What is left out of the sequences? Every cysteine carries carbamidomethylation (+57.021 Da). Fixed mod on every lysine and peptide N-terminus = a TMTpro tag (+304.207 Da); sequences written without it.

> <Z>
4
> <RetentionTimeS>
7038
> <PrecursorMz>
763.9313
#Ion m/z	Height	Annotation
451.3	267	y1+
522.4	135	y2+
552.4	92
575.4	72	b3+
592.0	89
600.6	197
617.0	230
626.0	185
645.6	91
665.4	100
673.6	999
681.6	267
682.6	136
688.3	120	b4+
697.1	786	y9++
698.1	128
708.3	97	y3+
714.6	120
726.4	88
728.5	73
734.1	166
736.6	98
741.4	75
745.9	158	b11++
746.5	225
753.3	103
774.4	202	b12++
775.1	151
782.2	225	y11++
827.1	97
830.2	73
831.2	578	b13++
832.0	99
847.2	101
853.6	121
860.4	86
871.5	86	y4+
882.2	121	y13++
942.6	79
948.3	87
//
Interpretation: GNVLSLECIAEGLPTPIIYWAK [0.99]
Modified residues: only the fixed ones | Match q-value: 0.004 | Source protein: Neuronal cell adhesion molecule (NRCAM, Q92823) | Taxon: Homo sapiens

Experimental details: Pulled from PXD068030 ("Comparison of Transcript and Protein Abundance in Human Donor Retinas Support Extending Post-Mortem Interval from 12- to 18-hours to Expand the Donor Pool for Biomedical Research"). Sample origin: Homo sapiens. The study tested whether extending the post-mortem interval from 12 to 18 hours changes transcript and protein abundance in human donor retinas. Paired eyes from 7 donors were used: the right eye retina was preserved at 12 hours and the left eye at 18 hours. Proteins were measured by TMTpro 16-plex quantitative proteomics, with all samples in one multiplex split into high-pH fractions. Digestion protease: trypsin. Instrument = Orbitrap Eclipse; fragmentation = CID. Fragment masses are of low resolution, good to about 0.5 m/z.